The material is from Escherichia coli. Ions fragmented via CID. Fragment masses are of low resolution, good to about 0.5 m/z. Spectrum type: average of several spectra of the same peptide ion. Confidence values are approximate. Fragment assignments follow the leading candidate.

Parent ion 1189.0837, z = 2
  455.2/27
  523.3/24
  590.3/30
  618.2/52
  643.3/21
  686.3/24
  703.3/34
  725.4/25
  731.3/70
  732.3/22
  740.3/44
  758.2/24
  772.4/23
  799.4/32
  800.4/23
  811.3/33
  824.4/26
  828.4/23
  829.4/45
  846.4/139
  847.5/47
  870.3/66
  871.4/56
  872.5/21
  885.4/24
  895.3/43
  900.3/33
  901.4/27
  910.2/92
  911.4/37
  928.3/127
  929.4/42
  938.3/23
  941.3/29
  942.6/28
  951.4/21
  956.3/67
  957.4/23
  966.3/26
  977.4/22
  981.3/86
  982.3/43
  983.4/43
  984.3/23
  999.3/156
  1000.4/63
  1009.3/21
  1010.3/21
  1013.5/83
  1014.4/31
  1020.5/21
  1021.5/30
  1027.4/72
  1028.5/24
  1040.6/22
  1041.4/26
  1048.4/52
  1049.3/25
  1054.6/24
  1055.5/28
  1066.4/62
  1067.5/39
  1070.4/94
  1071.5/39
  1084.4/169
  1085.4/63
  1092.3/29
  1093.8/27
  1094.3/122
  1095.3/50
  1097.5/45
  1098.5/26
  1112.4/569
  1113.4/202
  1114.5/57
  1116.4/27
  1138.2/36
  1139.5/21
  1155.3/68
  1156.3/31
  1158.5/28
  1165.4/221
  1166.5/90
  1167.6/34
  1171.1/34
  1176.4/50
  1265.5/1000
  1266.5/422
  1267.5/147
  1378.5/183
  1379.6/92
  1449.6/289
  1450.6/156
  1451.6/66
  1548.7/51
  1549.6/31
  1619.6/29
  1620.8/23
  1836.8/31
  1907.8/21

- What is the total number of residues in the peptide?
  23 residues long.

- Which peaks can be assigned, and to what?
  {"1097.5": "y_9", "1265.5": "y_11", "1378.5": "y_12", "1449.6": "y_13", "1548.7": "y_14", "1836.8": "y_17", "1907.8": "y_18", "758.2": "b_8", "928.3": "b_10", "999.3": "b_11", "1112.4": "b_12", "1176.4": "y_10-H2O", "811.3": "b_9-H2O", "981.3": "b_11-H2O", "1094.3": "b_12-H2O", "1165.4": "b_13-H2O", "900.3": "a_10", "1084.4": "a_12", "929.4": "b_10 M+1", "1095.3": "b_12-H2O M+1", "1098.5": "y_9 M+1", "1113.4": "b_12 M+1", "1166.5": "b_13-H2O M+1", "1266.5": "y_11 M+1", "1379.6": "y_12 M+1", "1450.6": "y_13 M+1", "1549.6": "y_14 M+1"}

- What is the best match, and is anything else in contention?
  ELAGVAGC[Carbamidomethyl]AVAIAPPEMYIDMAK, 0.99

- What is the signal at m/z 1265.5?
  The peak at m/z 1265.5 is y_11: the last 11 residues (APPEMYIDMAK), charge 1+.

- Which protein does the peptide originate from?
  Triosephosphate isomerase (tpiA, P0A858), residues 29 to 51.